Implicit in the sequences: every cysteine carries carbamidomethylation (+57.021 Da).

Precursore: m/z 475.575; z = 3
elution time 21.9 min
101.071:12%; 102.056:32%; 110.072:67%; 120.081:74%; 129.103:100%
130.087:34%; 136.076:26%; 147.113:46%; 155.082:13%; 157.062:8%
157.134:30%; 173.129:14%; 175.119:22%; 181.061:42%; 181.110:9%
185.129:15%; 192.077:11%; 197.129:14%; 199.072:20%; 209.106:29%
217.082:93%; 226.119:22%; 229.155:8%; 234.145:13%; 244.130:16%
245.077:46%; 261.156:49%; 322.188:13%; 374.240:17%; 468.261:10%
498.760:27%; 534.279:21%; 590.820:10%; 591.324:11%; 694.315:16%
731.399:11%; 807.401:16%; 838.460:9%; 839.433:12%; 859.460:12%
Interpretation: DEIAHQDELINK, almost certain, 99%
PTMs: none | Molecular formula: C60H97N17O23 | Matched intensity: 68% | Backbone bonds with an ion: 8 of 11 | Observed mass: 1423.703 Da | Peptide ends: one end was not made by the enzyme
Explained peaks: 101.07 = imm(Q) | 102.06 = imm(E) | 110.07 = imm(H) | 129.10 = y1-H2O | 130.09 = y1-NH3 | 147.11 = y1 | 157.13 = IA-CO internal | 181.11 = AH-CO internal | 185.13 = IA internal | 209.11 = AH internal | 217.08 = a2 | 244.13 = y2-NH3 | 245.08 = b2 | 261.16 = y2 | 322.19 = IAH internal | 374.24 = y3 | 498.76 = y8 2+ | 534.28 = y9 2+ | 590.82 = y10 2+ | 591.32 = y10 2+ isotope | 694.32 = b6 | 731.40 = y6 | 859.46 = y7

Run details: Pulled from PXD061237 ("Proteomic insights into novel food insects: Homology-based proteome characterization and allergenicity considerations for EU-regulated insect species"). The protease used was trypsin. Measured on Q Exactive HF.